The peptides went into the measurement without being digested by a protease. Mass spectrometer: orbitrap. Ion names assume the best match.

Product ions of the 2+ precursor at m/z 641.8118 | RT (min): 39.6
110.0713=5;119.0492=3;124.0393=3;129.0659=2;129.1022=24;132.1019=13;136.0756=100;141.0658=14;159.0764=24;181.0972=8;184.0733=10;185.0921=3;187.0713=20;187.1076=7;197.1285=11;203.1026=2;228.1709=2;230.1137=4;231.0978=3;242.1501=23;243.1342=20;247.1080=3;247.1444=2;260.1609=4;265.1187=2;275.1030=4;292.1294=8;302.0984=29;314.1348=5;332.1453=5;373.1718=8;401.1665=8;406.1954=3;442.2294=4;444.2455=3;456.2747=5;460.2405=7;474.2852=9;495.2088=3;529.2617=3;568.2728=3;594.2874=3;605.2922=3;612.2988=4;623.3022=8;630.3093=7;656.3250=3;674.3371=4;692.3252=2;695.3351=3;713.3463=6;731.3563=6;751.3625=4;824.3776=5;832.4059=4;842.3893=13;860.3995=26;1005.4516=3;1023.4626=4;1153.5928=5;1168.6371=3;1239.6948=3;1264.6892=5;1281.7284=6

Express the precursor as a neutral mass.
1281.609 Da; that is (m/z − 1.00728) times 2.

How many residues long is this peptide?
Number of residues: 11.

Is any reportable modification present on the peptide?
No, there is none to report.

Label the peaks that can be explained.
y1 +L: 132.10
y2 +Q: 260.16
b2 +GE: 187.07
b3 +D: 302.10
b4 +V: 401.17
b5 +K: 529.26
b6 +T: 630.31
b7 +T: 731.36
b8 +E: 860.40
b9 +Y: 1023.46
y2-18: 242.15
y2-17: 243.13
y3-17: 406.20
b6-18: 612.30
b7-18: 713.35
b8-18: 842.39
b9-18: 1005.45
a2: 159.08
a4: 373.17
a8: 832.41
internal TT-18: 185.09
internal TT: 203.10
internal VK: 228.17
internal TE: 231.10
internal YQ: 292.13
internal TTE-18: 314.13
internal TTE: 332.15
internal DVKT: 444.25
internal KTTE: 460.24
internal TTEY: 495.21
imm Y: 136.08

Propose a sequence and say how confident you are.
GEDVKTTEYQL - 99%

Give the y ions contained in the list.
y1 and y2.

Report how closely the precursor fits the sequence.
+0.1 ppm, based on a calculated m/z of 641.8117.

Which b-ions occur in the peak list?
b2, b3, b4, b5, b6, b7, b8 and b9.